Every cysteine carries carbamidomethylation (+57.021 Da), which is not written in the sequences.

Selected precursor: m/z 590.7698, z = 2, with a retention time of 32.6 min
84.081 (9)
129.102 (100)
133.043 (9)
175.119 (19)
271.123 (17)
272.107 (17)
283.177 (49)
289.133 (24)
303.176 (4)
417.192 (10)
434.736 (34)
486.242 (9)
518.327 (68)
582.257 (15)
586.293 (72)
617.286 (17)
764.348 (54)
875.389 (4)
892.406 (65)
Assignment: CKQFMSSHR
Chance of being right: 99%
Monoisotopic mass: 1179.5277 Da | Error: -2.3 ppm | Source protein: Arginine/ornithine transport ATP-binding protein AotP (aotP, Q88R51) | Species: Pseudomonas putida | Neutral mass: 1179.525 Da | Residues the ladder does not order: C1-K2, S6-H8
Assignments: immonium K-NH3 84.081 | a_1 133.043 | y_1 175.119 | b_2-H2O 271.123 | b_2-NH3 272.107 | b_2 289.133 | b_3 417.192 | y_4 486.242 | p-NH3^2+ 582.257 | y_5 617.286 | y_6 764.348 | y_7-NH3 875.389 | y_7 892.406

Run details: Sample species: Pseudomonas putida KT2440. The sample: strain: PaW85 (KT2440 isogenic); material: whole cells; genotype: wild type; medium: M9 glucose + casamino acids; time: mid-log phase. Protein cleavage by trypsin. These spectra were measured on LTQ Orbitrap XL.